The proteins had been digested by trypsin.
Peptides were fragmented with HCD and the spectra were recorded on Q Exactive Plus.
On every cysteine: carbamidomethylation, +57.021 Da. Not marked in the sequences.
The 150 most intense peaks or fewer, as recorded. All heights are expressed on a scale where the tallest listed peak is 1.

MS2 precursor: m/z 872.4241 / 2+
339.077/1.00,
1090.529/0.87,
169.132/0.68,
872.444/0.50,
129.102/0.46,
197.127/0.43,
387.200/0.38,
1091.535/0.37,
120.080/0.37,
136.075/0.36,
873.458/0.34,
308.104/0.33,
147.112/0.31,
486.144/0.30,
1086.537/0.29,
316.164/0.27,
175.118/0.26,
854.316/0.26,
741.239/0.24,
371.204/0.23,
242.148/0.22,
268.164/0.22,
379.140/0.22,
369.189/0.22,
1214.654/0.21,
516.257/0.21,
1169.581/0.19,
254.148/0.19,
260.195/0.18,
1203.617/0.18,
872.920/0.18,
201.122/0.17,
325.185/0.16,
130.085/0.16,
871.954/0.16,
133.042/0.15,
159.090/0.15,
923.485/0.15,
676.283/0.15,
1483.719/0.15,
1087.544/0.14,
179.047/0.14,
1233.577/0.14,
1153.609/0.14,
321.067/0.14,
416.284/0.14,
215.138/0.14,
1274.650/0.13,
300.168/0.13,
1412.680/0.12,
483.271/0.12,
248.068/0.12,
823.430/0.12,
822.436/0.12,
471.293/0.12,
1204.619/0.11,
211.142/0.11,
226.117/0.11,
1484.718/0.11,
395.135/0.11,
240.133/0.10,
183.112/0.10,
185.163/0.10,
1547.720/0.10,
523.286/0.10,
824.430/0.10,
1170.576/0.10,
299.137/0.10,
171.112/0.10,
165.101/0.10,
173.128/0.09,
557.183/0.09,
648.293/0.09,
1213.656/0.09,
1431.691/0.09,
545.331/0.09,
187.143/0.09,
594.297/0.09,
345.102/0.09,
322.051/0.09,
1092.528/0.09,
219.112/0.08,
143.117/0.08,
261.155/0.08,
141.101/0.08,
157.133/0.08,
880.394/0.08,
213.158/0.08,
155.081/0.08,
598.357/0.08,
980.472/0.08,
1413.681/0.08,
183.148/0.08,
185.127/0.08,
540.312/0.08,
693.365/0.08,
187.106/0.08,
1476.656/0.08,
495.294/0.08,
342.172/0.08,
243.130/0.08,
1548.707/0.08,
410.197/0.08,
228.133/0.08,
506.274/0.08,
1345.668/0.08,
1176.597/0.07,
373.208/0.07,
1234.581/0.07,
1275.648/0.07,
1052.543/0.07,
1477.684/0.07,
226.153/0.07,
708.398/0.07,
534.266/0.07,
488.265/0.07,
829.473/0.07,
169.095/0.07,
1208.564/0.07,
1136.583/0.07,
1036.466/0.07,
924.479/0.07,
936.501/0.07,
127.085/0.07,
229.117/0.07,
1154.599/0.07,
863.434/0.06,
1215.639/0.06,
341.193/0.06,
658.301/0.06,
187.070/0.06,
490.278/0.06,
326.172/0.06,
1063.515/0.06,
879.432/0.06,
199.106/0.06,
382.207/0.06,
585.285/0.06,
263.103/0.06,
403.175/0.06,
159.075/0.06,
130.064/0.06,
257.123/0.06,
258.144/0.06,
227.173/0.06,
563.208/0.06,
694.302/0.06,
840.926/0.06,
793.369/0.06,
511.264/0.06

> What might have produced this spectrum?
PVAGWM[+15.9949]YTNYEGVLK
Match probability: 0.99

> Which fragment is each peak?
147.11 y1 | 260.20 y2 | 416.28 y4 | 545.33 y5 | 708.40 y6 | 822.44 y7 | 923.49 y8 | 1086.54 y9 | 1233.58 y10 | 1476.66 y12 | 1547.72 y13 | 197.13 b2 | 268.16 b3 | 325.19 b4 | 511.26 b5 | 658.30 b6 | 129.10 y1-H2O | 130.09 y1-NH3 | 1169.58 y10-CH4SO | 1412.68 y12-CH4SO | 1483.72 y13-CH4SO | 594.30 b6-CH4SO | 169.13 a2 | 483.27 a5 | 228.13 int VAG | 136.08 Y immonium | 159.09 W immonium | 1087.54 y9 13C | 1170.58 y10-CH4SO 13C | 1234.58 y10 13C | 1413.68 y12-CH4SO 13C | 1484.72 y13-CH4SO 13C

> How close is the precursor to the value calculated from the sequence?
We calculate m/z 872.4242, so the error is -0.1 ppm.